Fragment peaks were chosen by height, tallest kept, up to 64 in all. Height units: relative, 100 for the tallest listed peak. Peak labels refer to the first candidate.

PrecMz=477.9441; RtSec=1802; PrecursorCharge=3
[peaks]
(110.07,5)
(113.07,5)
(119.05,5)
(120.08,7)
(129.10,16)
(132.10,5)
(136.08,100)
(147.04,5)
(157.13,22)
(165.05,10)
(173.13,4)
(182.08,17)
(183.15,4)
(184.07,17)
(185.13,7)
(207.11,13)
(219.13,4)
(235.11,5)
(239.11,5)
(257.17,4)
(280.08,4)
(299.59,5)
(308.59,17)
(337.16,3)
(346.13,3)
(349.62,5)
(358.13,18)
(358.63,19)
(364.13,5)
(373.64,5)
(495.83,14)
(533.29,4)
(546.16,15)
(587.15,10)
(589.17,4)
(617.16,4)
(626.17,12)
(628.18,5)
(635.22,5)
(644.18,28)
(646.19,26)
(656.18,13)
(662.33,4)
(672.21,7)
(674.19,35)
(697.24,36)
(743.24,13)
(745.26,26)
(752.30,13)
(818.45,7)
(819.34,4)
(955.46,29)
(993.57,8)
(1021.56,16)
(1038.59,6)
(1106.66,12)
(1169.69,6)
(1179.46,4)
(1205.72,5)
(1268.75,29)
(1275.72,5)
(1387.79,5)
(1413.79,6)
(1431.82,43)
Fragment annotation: 182.08 [y1] | 818.45 [y7] | 1275.72 [y11] | 257.17 [b4++] | 1038.59 [b9] | 1021.56 [b9-NH3] | 1431.82 [precursor] | 136.08 [Y immonium]
ID: RLSRTPGNRIVY
Assignment confidence: 90%
Modified residues: none
Calculated monoisotopic mass: 1430.8106 Da
Bond coverage: 5 of 11
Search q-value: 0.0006
Protein: Large ribosomal subunit protein eL34 (RPL34, P49207)
Taxon: Homo sapiens
Measured neutral mass: 1430.810 Da

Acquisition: The sample originates from Homo sapiens. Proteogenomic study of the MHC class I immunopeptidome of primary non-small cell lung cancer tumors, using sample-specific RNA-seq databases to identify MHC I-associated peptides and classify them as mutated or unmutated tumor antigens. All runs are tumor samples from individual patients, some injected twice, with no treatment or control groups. Conditions of this sample: material: lung tumor tissue; clinical group: non-small cell lung carcinoma; extract: MHC class I immunoprecipitation (W6/32), eluted peptides. Digestion: none; peptides measured without protease treatment. These spectra were measured on orbitrap.